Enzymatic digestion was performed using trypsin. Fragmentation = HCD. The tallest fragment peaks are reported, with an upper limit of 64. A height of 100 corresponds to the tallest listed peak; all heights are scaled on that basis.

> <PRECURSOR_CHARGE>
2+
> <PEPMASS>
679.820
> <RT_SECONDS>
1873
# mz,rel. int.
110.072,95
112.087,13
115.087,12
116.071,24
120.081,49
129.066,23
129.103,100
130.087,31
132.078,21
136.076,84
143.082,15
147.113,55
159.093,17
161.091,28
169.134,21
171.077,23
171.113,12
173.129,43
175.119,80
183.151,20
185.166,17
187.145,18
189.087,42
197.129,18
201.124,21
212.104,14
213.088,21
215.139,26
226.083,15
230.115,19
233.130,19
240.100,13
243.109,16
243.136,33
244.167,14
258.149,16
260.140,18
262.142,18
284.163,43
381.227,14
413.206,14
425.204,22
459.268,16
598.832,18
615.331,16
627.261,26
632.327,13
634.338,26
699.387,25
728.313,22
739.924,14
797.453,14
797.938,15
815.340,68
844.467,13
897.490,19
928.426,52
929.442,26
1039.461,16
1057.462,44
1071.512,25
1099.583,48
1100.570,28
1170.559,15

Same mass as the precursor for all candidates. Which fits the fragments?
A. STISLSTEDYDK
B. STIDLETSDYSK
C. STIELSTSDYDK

Answer: C
Matching the b and y ions to the spectrum gives 6 for A, 4 for B and 10 for C.

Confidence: confident, 99%
Peak assignments: 147.113 = y1 +K, 262.142 = y2 +D, 425.204 = y3 +Y, 627.261 = y5 +SD, 728.313 = y6 +T, 815.340 = y7 +S, 928.426 = y8 +L, 1057.462 = y9 +E, 1170.559 = y10 +I, 189.087 = b2 +ST, 129.103 = y1-H2O, 130.087 = y1-NH3, 1039.461 = y9-H2O, 171.077 = b2-H2O, 284.163 = b3-H2O, 413.206 = b4-H2O, 161.091 = a2, 136.076 = imm(Y)